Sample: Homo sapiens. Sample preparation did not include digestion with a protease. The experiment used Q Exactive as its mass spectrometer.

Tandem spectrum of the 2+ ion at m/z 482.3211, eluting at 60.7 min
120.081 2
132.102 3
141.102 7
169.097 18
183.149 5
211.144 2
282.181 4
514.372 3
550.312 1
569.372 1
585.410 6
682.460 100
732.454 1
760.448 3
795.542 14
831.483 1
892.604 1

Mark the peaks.
132.10 → y1 +L
514.37 → y4 +LRL
585.41 → y5 +A
682.46 → y6 +P
795.54 → y7 +L
892.60 → y8 +P
169.10 → b2 +AP
282.18 → b3 +L
141.10 → a2
183.15 → internal PL-CO
211.14 → internal PL

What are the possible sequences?
APLPALRLL
Estimated probability: 99%

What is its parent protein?
F-box/LRR-repeat protein 19 (FBXL19, Q6PCT2), residues 529 to 537.

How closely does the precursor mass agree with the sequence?
Taking 482.3211 as the calculated m/z, the error equals 0.0 ppm.

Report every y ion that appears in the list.
y1, y4, y5, y6, y7 and y8.